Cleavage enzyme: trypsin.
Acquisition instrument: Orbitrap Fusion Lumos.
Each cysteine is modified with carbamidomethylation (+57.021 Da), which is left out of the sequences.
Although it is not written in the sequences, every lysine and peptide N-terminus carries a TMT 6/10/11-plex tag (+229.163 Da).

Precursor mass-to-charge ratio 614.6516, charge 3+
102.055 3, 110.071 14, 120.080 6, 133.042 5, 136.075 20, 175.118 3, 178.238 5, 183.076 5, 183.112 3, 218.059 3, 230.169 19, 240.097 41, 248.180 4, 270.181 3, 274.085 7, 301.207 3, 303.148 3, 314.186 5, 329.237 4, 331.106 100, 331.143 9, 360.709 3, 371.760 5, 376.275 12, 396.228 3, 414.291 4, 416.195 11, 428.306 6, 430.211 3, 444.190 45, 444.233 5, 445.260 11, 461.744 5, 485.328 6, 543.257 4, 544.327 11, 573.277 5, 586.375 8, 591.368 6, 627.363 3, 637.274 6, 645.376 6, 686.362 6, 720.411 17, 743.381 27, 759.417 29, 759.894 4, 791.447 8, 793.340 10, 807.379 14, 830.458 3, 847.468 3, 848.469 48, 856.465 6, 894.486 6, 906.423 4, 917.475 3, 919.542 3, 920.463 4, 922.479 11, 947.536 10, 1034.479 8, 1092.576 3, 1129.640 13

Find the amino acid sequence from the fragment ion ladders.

Precursor neutral mass is 1840.933 Da (m/z 614.6516, charge state 3+).

Series: y; read from: C-terminus; start: water plus a proton (19.018):
y1 175.118: +156.100 = R
y? 637.274: +462.156 = a gap (residues unknown)
y? 807.379: +170.105 = maybe A + V, or G + L/I; order not shown
y? 920.463: +113.084 = L/I
Interval from the last y ion to the full peptide (MH+): 921.48 = a gap (residues unknown)

The b-ion series, read from the N-terminus, with a start of 1.007 (one proton):
b2 445.260: +444.253 = maybe N + T, or Q + S, after taking off the terminal +229.16; order not shown
b3 544.327: +99.067 = V
b4 645.376: +101.049 = T
b5 759.417: +114.041 = N
b6 922.479: +163.062 = Y
b8 1092.576: +170.097 = maybe A + V, or G + L/I; order not shown

Given the precursor mass, the b ion at 1092.576 and the y ion at 807.379 break bonds that are 57.01 apart: G
Given the precursor mass, the b ion at 1092.576 and the y ion at 637.274 break bonds that are 113.10 apart: L/I

Sequence with mass gaps: (444.253 Da)VTNYLGL(462.156 Da)R. L = Leu or Ile.

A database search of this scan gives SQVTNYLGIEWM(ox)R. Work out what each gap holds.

444.253 Da is (tmt)-SQ, whose residues add up to 444.254.
462.156 Da is EWM(ox), whose residues add up to 462.157.
The whole peptide comes to 1840.934 Da, against 1840.933 measured.

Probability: 99%
Peak labels: 759.417 is b5, 743.381 is y6-CH4SO, 136.075 is Imm-Y, 230.169 is cleaved tag, 807.379 is y6, 445.260 is b2, 922.479 is b6, 544.327 is b3, 686.362 is y5-CH4SO, 856.465 is y7-CH4SO, 894.486 is a6, 637.274 is y4, 645.376 is b4, 573.277 is y4-CH4SO, 444.233 is y3-CH4SO, 920.463 is y7, 1092.576 is b8, 175.118 is y1, 102.055 is Imm-E, 627.363 is b4-H2O